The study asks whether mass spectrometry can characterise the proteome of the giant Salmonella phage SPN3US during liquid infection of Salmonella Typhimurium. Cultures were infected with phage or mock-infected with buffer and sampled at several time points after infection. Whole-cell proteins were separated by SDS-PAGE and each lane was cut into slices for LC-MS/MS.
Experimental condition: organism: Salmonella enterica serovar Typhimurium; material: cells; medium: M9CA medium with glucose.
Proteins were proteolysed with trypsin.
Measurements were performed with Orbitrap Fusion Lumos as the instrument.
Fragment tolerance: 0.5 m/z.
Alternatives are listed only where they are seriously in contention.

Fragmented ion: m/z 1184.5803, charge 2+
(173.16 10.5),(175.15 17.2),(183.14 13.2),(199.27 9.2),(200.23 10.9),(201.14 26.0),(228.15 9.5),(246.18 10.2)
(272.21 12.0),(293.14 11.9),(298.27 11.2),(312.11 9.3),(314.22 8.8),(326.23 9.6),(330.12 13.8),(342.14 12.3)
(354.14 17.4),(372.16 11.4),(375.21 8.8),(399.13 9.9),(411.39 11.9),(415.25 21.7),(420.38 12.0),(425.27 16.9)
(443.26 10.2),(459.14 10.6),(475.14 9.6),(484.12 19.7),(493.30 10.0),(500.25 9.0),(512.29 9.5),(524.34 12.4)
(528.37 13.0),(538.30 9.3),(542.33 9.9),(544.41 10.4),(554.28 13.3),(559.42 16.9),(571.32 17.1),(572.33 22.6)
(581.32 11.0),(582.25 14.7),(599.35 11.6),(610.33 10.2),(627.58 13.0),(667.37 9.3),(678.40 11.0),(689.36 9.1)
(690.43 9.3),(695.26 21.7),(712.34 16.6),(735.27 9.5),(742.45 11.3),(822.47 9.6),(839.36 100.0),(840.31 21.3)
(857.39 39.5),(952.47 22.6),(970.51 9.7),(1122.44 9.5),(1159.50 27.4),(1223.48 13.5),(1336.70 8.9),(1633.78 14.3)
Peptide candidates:
1. EIEAEYPISITGM(+15.99)LMDAIEAR (uncertain, 45%)
2. EIEAEYPISITGMLM(+15.99)DAIEAR (uncertain, 45%)
Localization is not certain.
Peaks accounted for (top candidate):
m/z 175.15: y1
m/z 228.15: y2-H2O
m/z 246.18: y2
m/z 354.14: b3-H2O
m/z 372.16: b3
m/z 375.21: y3
m/z 415.25: a4
m/z 425.27: b4-H2O
m/z 443.26: b4
m/z 542.33: y5-NH3
m/z 544.41: a5
m/z 554.28: b5-H2O
m/z 559.42: y5
m/z 572.33: b5
m/z 712.34: y13++
m/z 735.27: b6
m/z 1122.44: y10
m/z 1223.48: y11
m/z 1336.70: y12
m/z 1633.78: y15